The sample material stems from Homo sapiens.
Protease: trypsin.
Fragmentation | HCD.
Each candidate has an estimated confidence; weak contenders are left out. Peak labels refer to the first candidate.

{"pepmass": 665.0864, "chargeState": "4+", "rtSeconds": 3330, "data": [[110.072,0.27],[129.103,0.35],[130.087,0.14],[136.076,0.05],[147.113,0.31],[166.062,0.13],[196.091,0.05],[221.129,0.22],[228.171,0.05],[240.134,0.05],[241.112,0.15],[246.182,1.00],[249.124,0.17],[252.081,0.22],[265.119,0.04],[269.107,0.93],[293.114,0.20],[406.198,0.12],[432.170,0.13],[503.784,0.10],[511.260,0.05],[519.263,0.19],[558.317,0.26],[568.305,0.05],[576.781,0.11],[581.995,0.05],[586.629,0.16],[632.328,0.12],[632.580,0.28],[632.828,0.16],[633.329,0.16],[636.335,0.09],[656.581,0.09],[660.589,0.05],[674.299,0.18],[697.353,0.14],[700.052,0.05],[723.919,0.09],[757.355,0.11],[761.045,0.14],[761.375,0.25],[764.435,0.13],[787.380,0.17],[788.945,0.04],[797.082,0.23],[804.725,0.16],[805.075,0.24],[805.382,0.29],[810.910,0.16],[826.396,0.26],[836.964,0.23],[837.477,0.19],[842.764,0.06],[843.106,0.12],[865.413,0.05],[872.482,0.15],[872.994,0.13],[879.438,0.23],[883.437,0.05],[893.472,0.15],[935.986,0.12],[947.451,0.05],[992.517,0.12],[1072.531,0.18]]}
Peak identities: 246.182 = y2; 269.107 = b2; 129.103 = y1-H2O; 147.113 = y1; 632.580 = y20++++ isotope; 110.072 = imm(H); 826.396 = b13++; 879.438 = y14++; 797.082 = y19+++; 293.114 = internal YE; 519.263 = b8++; 674.299 = b5; 787.380 = b6; 804.725 = b19+++; 810.910 = y13++; 633.329 = b10++; 586.629 = y14+++; 632.828 = y10++; 241.112 = a2; 893.472 = y7; 130.087 = y1-NH3; 697.353 = b11++; 764.435 = y6; 432.170 = b3; 992.517 = y16++; 935.986 = y15++; 406.198 = internal YEI; 632.328 = y20++++; 576.781 = b9++; 503.784 = y8++; 636.335 = y5; 842.764 = y20+++; 947.451 = b15++; 660.589 = precursor-H2O++++; 136.076 = imm(Y); 568.305 = y9++; 228.171 = y2-H2O; 265.119 = internal YE-CO
Suggested sequence: MHYEILIHDLQEEIEKQFDVK
Probability: 0.99
Chemical formula: C120H185N29O37S
Calculated mass: 2656.3207 Da
Precursor mass error: -1.6 ppm
Share of listed intensity explained: 67%
Stretches of unproven order: E4-I5, Q17-D19